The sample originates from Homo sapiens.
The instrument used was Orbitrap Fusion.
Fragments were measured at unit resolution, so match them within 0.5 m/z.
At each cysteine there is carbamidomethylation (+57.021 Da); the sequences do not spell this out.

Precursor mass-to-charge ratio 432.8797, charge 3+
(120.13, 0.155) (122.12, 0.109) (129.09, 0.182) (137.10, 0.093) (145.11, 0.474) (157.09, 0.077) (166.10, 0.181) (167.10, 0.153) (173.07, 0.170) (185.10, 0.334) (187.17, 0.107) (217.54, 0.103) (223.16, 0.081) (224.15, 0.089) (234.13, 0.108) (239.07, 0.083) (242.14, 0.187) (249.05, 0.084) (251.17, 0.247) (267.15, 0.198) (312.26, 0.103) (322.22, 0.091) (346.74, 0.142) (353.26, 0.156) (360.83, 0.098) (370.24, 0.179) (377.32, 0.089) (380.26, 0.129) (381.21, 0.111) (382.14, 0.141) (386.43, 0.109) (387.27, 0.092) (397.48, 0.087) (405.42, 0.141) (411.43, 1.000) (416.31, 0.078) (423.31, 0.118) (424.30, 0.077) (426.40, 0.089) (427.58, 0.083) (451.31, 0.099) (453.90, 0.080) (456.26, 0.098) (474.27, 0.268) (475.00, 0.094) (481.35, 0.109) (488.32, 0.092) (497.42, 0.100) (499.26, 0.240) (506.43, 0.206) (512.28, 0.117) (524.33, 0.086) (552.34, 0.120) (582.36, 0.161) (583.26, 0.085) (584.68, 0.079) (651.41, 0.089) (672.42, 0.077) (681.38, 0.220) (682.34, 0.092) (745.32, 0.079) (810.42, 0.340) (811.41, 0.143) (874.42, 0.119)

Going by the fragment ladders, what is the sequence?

Precursor m/z = 432.8797, charge = 3+, neutral mass = 1295.617 Da.

With water plus a proton (19.018) as the starting point, the y ladder from the C-terminus reads:
y? 185.10: +166.08 = a gap that this step does not resolve
y? 242.14: +57.04 = G
y? 370.24: +128.10 = K/Q
y? 499.26: +129.02 = E
y? 745.32: +246.06 = a gap that fits D + M, or F + V, or M(+15.99) + V (order open)
y? 874.42: +129.10 = E
Gap between the last y ion and the whole peptide (MH+): 422.20 = a gap that this step does not resolve

In the b series, reading runs from the N-terminus and begins at a proton (1.007):
b2 173.07: +172.06 = a gap that fits A + T, or D + G (order open)
b4 423.31: +250.24 = a gap that fits H + L/I, or S + Y (order open)
b5 552.34: +129.03 = E
b6 651.41: +99.07 = V

Joining the ladders at b 651.41 and y 499.26: 146.96 = possibly F, or M(+15.99)

Sequence with mass gaps: (172.06 Da)(250.24 Da)EV(146.96 Da)E(K/Q)G(166.08 Da).

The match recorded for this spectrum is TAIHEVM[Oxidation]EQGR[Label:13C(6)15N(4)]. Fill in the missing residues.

172.06 = TA (calculated 172.085)
250.24 = IH (calculated 250.143)
146.96 = M[Oxidation] (calculated 147.035)
166.08 = R[Label:13C(6)15N(4)] (calculated 166.109)
The whole peptide comes to 1295.617 Da, against 1295.617 measured.

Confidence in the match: very strong
Fragment matches:
| m/z | ion |
|---|---|
| 145.11 | a2 |
| 173.07 | b2 |
| 185.10 | y1 |
| 224.15 | y2-H2O |
| 242.14 | y2 |
| 370.24 | y3 |
| 423.31 | b4 |
| 499.26 | y4 |
| 506.43 | y8++ |
| 552.34 | b5 |
| 651.41 | b6 |
| 745.32 | y6 |
| 874.42 | y7 |